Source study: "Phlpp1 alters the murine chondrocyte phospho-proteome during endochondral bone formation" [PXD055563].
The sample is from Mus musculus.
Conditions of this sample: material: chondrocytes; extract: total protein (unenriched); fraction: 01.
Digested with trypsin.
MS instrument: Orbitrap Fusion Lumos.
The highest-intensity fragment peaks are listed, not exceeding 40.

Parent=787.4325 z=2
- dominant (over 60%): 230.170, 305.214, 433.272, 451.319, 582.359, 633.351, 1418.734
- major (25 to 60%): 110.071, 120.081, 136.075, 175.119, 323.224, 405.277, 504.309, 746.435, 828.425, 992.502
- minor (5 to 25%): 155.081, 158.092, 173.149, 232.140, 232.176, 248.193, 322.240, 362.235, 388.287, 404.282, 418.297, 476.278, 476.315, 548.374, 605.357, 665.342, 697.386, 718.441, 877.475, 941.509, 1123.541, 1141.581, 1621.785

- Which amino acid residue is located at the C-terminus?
  K, that is, lysine.

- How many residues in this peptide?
  Its length is 8 residues.

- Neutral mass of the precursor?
  1572.850 Da, which is the difference m/z − 1.00728 multiplied by 2.

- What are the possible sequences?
  (tmtpro)-QAEIMDMK(tmtpro), firm

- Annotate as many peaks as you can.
  633.351 [b3+]; 433.272 [b1+]; 305.214 [cleaved tag]; 451.319 [y1+]; 582.359 [y2+]; 992.502 [b6+]; 746.435 [b4+]; 504.309 [b2+]; 828.425 [y4+]; 405.277 [a1+]; 697.386 [y3+]; 605.357 [a3+]; 718.441 [a4+]; 877.475 [b5+]; 941.509 [y5+]; 1141.581 [y7+]; 476.315 [a2+]; 1123.541 [b7+]

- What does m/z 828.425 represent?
  m/z 828.425 is identified as y4+, representing the last 4 residues (MDMK), charge 1+.

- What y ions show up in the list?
  y1, y2, y3, y4, y5 and y7.

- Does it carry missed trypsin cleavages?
  None were missed.